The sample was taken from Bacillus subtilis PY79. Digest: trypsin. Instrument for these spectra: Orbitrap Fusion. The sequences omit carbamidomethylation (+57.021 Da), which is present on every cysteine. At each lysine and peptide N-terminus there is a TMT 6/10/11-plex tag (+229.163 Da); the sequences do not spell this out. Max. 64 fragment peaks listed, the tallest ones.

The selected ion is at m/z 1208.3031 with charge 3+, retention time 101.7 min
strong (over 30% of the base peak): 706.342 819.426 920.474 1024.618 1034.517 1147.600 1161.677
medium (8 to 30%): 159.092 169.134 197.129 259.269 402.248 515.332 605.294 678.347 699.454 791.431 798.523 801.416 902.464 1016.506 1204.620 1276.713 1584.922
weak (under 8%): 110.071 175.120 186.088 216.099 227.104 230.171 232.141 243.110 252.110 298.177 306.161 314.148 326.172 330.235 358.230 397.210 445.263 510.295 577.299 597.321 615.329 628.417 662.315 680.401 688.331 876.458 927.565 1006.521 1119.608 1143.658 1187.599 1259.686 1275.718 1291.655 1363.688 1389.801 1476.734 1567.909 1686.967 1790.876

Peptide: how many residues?
It has 33 residues.

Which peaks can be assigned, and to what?
H immonium (110.071), W immonium (159.092), internal PV-CO (169.134), y1 (175.120), internal GQ (186.088), internal PV (197.129), internal TN (216.099), internal PE (227.104), whole tag (230.171), y2 (232.141), internal GGQ (243.110), internal NH (252.110), internal TPV (298.177), internal AGGQ (314.148), internal PEV (326.172), a2 (330.235), b2 (358.230), internal PEVA (397.210), y4 (402.248), b3 (445.263), internal PEVAI (510.295), y5 (515.332), a4 (577.299), b4 (605.294), y6 (628.417), a5 (678.347), b5-H2O (688.331), y7 (699.454), b5 (706.342), a6 (791.431), y8 (798.523), b6-H2O (801.416), b6 (819.426), b7-H2O (902.464), b7 (920.474), y9 (927.565), a8 (1006.521), b8-H2O (1016.506), y10 (1024.618), b8 (1034.517), a9 (1119.608), y11-H2O (1143.658), b9 (1147.600), y11 (1161.677), b10-NH3 (1187.599), b10 (1204.620), y12 (1275.718), b11 (1291.655), b14 (1476.734), y15-NH3 (1567.909), y15 (1584.922), b16 (1790.876)

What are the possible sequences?
1. GASCTITNIGSAGGQWFTPVINHPEVAILGIGR [secure, 99%]

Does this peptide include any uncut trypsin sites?
No.

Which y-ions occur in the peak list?
y1, y2, y4, y5, y6, y7, y8, y9, y10, y11, y12 and y15.